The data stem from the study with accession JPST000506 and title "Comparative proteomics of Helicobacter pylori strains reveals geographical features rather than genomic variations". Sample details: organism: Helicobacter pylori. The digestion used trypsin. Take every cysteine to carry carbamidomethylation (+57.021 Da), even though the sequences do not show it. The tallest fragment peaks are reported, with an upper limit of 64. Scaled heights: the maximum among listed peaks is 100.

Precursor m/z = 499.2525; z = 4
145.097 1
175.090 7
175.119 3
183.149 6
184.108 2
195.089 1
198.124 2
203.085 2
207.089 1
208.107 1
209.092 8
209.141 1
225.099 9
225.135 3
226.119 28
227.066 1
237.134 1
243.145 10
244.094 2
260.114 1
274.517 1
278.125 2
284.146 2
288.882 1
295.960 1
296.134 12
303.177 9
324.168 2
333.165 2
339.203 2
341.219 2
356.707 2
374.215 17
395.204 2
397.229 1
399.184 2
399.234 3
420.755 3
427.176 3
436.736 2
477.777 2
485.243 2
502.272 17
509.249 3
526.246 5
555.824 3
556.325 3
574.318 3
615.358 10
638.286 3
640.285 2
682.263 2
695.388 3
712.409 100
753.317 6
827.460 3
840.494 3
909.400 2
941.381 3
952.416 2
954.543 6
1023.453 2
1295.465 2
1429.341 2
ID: MASHVNEDGVNKPIQAGAR (almost certain)
Modified residues: none
Calculated monoisotopic mass: 1992.9800 Da
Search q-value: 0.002
Stretches of unproven order: M1-A2, S3-H4, E7-D8, G17-A18
Fragment annotation:
175.119  y1
303.177  y3
374.215  y4
502.272  y5
615.358  y6
712.409  y7
356.707  y7 2+
840.494  y8
420.755  y8 2+
954.543  y9
477.777  y9 2+
555.824  y11 2+
203.085  b2
427.176  b4
526.246  b5
640.285  b6
941.381  b9
485.243  y5-NH3
695.388  y7-NH3
175.090  a2
207.089  int. SH-H2O
209.141  int. HV-CO
225.099  int. SH
237.134  int. HV
243.145  int. NK
244.094  int. NE
278.125  int. ASH-H2O
296.134  int. ASH
324.168  int. SHV
339.203  int. PIQ
395.204  int. ASHV
399.234  int. GVNK
556.325  y11 2+ isotope